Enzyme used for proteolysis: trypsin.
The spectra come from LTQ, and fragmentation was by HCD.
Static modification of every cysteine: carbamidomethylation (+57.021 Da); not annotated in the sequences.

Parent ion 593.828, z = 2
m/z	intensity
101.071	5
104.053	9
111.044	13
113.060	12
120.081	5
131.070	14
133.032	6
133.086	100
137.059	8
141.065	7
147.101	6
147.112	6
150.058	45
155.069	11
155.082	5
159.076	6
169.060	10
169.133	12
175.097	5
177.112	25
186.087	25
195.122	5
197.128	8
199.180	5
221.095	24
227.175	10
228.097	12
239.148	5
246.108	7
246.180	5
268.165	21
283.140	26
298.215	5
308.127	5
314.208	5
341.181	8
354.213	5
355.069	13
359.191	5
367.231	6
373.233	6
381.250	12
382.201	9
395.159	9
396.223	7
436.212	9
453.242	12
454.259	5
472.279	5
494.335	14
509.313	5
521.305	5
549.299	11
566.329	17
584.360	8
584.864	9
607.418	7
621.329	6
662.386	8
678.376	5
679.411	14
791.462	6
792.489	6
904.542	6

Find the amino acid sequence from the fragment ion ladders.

Precursor at m/z 593.828 and 2+, hence neutral mass 1185.641 Da.

y ions read from the C-terminal end; the starting point is water plus a proton (19.018):
y1 150.058: +131.040 = M
y2 221.095: +71.037 = A
y3 308.127: +87.032 = S
y4 395.159: +87.032 = S
y6 621.329: +226.170 = tentatively L/I + L/I
From the last y ion to the whole peptide (MH+): 565.32 = a stretch that the mass alone does not identify

Series: b; read from: N-terminus; start: a proton (1.007):
b2 186.087: +185.080 = possibly A + N, or G + Q
b3 283.140: +97.053 = P
b5 453.242: +170.102 = possibly A + V, or G + L/I
b6 566.329: +113.087 = L/I
b7 679.411: +113.082 = L/I
b8 792.489: +113.078 = L/I

The steps fix <gap 185.080>P<gap 170.102>LLLSSAM, where a mass stands for residues that they leave open. I and L are not distinguished.

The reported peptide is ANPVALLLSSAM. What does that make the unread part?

185.080: AN, 185.080 by calculation
170.102: VA, 170.106 by calculation
Calculated mass 1185.643 Da; observed 1185.641 Da.

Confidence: 99%
Assigned peaks: 150.058 y1, 221.095 y2, 308.127 y3, 395.159 y4, 621.329 y6, 186.087 b2, 283.140 b3, 453.242 b5, 566.329 b6, 679.411 b7, 792.489 b8, 169.060 b2-NH3, 549.299 b6-NH3, 662.386 b7-NH3, 228.097 internal SSA-H2O, 246.108 internal SSA, 268.165 internal PVA, 314.208 internal LLS, 359.191 internal LSSA, 381.250 internal PVAL, 494.335 internal PVALL, 607.418 internal PVALLL, 104.053 M immonium